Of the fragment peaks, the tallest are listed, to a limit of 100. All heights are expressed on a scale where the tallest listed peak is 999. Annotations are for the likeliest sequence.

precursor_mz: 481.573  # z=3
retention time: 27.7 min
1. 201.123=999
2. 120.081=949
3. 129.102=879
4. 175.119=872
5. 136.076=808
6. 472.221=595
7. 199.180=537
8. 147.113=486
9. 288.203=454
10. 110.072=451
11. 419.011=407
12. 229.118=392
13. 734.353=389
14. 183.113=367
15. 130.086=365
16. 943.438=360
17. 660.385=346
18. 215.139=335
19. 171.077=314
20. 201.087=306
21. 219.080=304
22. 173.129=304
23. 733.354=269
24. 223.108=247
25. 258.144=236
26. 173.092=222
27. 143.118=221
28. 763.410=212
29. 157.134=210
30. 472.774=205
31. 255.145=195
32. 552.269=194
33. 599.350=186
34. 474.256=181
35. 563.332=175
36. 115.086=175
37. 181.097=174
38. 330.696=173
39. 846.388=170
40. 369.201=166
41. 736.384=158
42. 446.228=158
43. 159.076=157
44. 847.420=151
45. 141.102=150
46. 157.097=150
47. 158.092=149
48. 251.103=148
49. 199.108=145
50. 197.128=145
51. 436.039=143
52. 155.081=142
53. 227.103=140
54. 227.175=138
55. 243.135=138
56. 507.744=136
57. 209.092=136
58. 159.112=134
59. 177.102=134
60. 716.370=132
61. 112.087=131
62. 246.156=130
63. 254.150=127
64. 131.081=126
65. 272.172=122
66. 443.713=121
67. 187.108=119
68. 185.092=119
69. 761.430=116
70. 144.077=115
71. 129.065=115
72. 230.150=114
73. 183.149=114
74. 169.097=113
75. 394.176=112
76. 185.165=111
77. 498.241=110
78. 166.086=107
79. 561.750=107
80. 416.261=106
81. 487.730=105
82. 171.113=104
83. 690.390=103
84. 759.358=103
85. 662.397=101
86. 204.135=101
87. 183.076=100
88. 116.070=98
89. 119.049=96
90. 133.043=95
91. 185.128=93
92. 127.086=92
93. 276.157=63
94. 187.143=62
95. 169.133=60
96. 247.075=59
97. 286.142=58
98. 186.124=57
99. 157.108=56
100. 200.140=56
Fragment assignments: 175.119 y1 +R, 369.201 y2 +H[Carbamidomethyl], 498.241 y3 +E, 759.358 y5 +NF, 846.388 y6 +S, 943.438 y7 +P, 472.221 y7^2+, 507.744 y8^2+ +A, 229.118 b2 +VE, 157.108 y1-18, 158.092 y1-17, 201.123 a2, 110.072 imm. H, 112.087 imm. R-17, 120.081 imm. F
Suggested sequence: VEISAPSNFEH[Carbamidomethyl]R
Assignment confidence: 90%
PTMs: carbamidomethylation on H11
Formula: C62H95N19O21
Calculated mass: 1441.6950 Da
Explained intensity: 26%
Backbone bonds with an ion: 8 of 11
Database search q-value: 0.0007
Precursor neutral mass: 1441.697 Da
Order taken from the database: V1-E2, I3-S4, N8-F9

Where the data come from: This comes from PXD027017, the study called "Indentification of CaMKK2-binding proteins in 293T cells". The sample was obtained from Homo sapiens. Experimental condition: strain: HEK293T; material: cells; genotype: Flag empty vector; treatment: pull-down control (Flag empty vector); extract: anti-Flag immunoprecipitate. Digestion was done with trypsin. Note that the data were acquired on Q Exactive with HCD fragmentation.